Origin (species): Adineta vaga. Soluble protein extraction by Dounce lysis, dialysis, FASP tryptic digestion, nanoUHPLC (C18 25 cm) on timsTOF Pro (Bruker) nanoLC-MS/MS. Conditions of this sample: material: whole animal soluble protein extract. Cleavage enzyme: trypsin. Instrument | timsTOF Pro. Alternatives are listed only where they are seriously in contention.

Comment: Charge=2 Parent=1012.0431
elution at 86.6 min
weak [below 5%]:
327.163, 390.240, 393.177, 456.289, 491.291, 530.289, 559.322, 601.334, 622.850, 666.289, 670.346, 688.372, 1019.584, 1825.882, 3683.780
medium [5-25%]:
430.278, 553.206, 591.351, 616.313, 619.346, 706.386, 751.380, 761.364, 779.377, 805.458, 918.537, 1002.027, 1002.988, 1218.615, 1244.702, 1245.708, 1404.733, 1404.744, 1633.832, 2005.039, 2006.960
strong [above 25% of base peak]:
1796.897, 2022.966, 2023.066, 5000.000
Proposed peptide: ILYTGAC[Carbamidomethyl]PQTLVFEALAR (0.99)
Mods: carbamidomethylation on C7 | Chemical formula: C92H147N23O26S | Monoisotopic mass: 2022.0608 Da | Precursor error: +5.3 ppm | Share of listed intensity explained: 67% | Backbone bonds with an ion: 11 of 17 | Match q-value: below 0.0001 | Order taken from the database: G5-A6, P8-Q9, A15-R18
Peak labels: 2023.066 is precursor, 1796.897 is y16, 779.377 is b7, 1404.733 is y12, 1633.832 is y15, 1245.708 is y11 isotope, 619.346 is b6, 1244.702 is y11, 706.386 is y6, 751.380 is a7, 918.537 is y8, 805.458 is y7, 761.364 is b7-H2O, 430.278 is y4, 591.351 is a6, 1218.615 is b11, 491.291 is b4, 1019.584 is y9, 393.177 is YTGA internal, 601.334 is b6-H2O, 559.322 is y5, 390.240 is b3, 688.372 is y6-H2O, 622.850 is y11^2+, 530.289 is b5-H2O